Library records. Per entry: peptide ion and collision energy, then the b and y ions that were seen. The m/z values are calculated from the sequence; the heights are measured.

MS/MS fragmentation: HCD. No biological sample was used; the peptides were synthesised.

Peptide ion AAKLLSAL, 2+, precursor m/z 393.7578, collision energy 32
132.102	100	y1
143.081	9	b2
203.139	26	y2
271.176	10	b3
290.171	3	y3
384.261	27	b4
497.345	7	b5
584.377	15	b6
644.434	12	y6
655.414	10	b7
715.471	5	y7

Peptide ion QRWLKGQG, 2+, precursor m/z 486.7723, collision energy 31
195.111	19	y4²⁺
204.098	20	y2
261.119	25	y3
285.167	25	b2
389.214	22	y4
449.256	28	b7²⁺
471.246	24	b3
584.330	88	b4
712.425	100	b5
769.447	39	b6

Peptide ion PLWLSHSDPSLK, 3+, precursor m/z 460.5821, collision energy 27
147.113	16	y1
211.144	29	b2
260.197	7	y2
347.229	3	y3
367.703	6	b6²⁺
392.203	9	y7²⁺
397.223	7	b3
411.219	2	b7²⁺
435.719	17	y8²⁺
444.282	100	y4
468.732	29	b8²⁺
492.261	15	y9²⁺
510.307	3	b4
517.259	1	b9²⁺
559.309	4	y5
560.775	5	b10²⁺
585.301	59	y10²⁺
597.340	4	b5
641.843	29	y11²⁺
646.341	17	y6
783.400	6	y7
870.432	15	y8
936.457	3	b8
983.516	6	y9
1120.542	2	b10

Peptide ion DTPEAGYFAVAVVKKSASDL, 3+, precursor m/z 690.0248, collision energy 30
132.102	18	y1
217.082	44	b2
247.129	8	y2
334.161	5	y3
424.248	8	y8²⁺
443.177	5	b4
473.782	10	y9²⁺
492.230	5	y5
509.301	15	y10²⁺
514.214	3	b5
558.835	10	y11²⁺
594.353	8	y12²⁺
620.325	23	y6
667.888	21	y13²⁺
748.420	36	y7
749.419	21	y14²⁺
777.930	46	y15²⁺
813.448	100	y16²⁺
847.488	36	y8
877.970	44	y17²⁺
926.496	72	y18²⁺
946.557	23	y9
1017.594	36	y10
1116.662	10	y11
1187.699	10	y12
1334.768	5	y13

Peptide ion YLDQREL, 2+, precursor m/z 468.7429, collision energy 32
132.102	6	y1
277.155	5	b2
417.246	5	y3
545.304	73	y4
660.331	100	y5
676.341	1	b5
773.415	37	y6
805.384	2	b6

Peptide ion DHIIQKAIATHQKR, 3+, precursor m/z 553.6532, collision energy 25
175.119	23	y1
253.093	92	b2
366.177	38	b3
370.712	8	y6²⁺
403.730	8	b7²⁺
462.772	8	y8²⁺
526.820	15	y9²⁺
568.331	8	y4
590.849	15	y10²⁺
647.391	77	y11²⁺
669.379	15	y5
703.933	100	y12²⁺
740.416	15	y6
742.920	15	b13²⁺

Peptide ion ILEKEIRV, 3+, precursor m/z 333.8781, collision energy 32
118.086	2	y1
227.175	1	b2
274.187	22	y2
322.708	15	y5²⁺
387.271	70	y3
443.771	4	y7²⁺
516.314	100	y4
644.409	88	y5
773.452	53	y6

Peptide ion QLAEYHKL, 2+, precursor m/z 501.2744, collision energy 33
132.102	10	y1
242.150	18	b2
260.197	83	y2
280.663	4	y4²⁺
313.187	6	b3
345.184	6	y5²⁺
380.703	33	y6²⁺
397.256	54	y3
435.727	31	b7²⁺
437.245	4	y7²⁺
442.230	2	b4
560.319	56	y4
689.362	32	y5
760.399	100	y6
870.447	2	b7
873.483	15	y7

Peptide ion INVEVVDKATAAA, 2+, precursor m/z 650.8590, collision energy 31
161.092	16	y2
228.134	100	b2
232.129	3	y3
327.203	27	b3
333.177	2	y4
456.245	18	b4
532.309	7	y6
535.298	3	b10²⁺
555.314	10	b5
647.336	15	y7
654.382	4	b6
746.404	25	y8
769.409	2	b7
845.473	18	y9
968.541	6	b9
974.515	17	y10
1069.589	4	b10
1073.584	13	y11
1140.626	4	b11
1187.627	3	y12

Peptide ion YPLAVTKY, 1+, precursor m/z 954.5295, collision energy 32
261.123	28	b2
310.176	17	y2
374.207	35	b3
411.224	21	y3
445.245	100	b4
510.292	13	y4
544.313	50	b5
581.329	15	y5
645.361	22	b6
773.456	22	b7
791.466	20	y7